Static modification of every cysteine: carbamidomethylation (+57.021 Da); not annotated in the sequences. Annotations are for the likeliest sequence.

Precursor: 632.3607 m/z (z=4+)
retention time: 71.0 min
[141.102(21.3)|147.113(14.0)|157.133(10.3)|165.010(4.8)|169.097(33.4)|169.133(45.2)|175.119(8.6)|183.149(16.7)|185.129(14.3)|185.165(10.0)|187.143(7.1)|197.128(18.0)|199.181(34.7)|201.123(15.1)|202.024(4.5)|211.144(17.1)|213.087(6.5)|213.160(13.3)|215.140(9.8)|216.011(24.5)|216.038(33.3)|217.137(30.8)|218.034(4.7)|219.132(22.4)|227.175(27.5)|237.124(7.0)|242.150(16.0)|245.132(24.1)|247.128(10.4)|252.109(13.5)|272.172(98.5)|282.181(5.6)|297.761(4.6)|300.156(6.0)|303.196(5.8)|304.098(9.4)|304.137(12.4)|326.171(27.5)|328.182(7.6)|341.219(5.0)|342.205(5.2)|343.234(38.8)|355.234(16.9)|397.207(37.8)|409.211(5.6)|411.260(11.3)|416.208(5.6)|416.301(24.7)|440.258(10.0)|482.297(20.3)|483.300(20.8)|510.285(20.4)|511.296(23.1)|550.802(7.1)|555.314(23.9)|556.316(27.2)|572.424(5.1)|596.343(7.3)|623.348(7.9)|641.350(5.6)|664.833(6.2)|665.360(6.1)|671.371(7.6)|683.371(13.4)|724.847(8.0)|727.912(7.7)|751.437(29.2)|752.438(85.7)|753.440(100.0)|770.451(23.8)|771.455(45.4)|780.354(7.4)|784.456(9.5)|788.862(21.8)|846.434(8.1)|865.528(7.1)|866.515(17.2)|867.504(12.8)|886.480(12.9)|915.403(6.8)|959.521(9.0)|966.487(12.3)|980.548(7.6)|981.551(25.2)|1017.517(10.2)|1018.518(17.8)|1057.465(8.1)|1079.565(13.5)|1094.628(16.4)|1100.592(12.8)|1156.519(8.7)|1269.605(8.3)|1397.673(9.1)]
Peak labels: 147.113 = y1 +K | 416.301 = y3 +LR | 1100.592 = y9 | 550.802 = y9²⁺ | 671.371 = y11²⁺ +IQ | 727.912 = y12²⁺ +L | 784.456 = y13²⁺ +L | 197.128 = b2 +VP | 683.371 = b7 | 846.434 = b8 +Y | 959.521 = b9 +L | 665.360 = b7-H2O | 169.133 = a2
Candidate sequences: {"VPLSANTYLLLIQPHHTPDLRK": "90%"}
PTMs: none
Chemical formula: C116H188N32O31
Precursor mass error: +0.7 ppm
Matched intensity: 11%
Cleavages seen: 9 of 21
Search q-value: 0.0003
Measured neutral mass: 2525.414 Da
Order not shown by the fragments: V1-P2, L3-T7, I12-Q13, P14-D19, L20-R21
Probably mixed in: APLDIPVPDPVK, 2+, precursor 630.86. Ions: 169.097 = b2 | 282.181 = b3 | 343.234 = y3 | 397.207 = b4 | 555.314 = y5 | 751.437 = y7

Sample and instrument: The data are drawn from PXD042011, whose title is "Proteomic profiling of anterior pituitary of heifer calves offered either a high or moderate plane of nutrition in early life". The sample was sourced from Bos taurus. Recorded for this sample: material: anterior pituitary; time: 21 weeks of age. Peptides were produced with trypsin as the protease. Acquired on Q Exactive HF with HCD.